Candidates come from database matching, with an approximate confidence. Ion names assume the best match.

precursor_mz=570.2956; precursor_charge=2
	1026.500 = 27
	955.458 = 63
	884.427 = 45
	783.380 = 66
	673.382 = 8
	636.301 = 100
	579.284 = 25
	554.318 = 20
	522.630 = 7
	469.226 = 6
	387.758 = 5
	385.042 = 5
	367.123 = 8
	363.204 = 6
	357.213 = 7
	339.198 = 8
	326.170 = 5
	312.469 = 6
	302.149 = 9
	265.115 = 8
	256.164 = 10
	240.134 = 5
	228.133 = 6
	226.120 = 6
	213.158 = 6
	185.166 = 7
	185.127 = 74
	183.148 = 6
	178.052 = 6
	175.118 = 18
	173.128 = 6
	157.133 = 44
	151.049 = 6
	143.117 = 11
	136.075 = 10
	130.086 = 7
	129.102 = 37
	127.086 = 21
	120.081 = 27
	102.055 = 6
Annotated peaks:
175.118: y1 +R
579.284: y5
636.301: y6 +G
783.380: y7 +F
884.427: y8 +T
955.458: y9 +A
1026.500: y10 +A
185.127: b2 +IA
256.164: b3 +A
357.213: b4 +T
302.149: y3-NH3
469.226: y9-H2O++
339.198: b4-H2O
157.133: a2
120.081: imm(F)
136.075: imm(Y)
Top candidate: IAATFGPYSGR [confident, 99%]
Monoisotopic mass: 1138.5771 Da
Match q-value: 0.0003
Protein match: Laccase (cotA, P07788)
Residues: 477-487
Organism: Bacillus subtilis
Observed mass: 1138.577 Da

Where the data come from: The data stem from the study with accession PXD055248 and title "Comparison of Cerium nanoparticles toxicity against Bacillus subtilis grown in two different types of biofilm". Sample source (organism): Bacillus subtilis. Cell pellets lysed in urea/CTAB buffer, proteins embedded in photopolymerised polyacrylamide plugs, reduced, alkylated, in-gel trypsin digestion; nanoLC C18 (nanoACQUITY) coupled to Q Exactive Plus, positive mode, top-10 data-dependent HCD. The sample: strain: NCIB3610. The protease here was trypsin.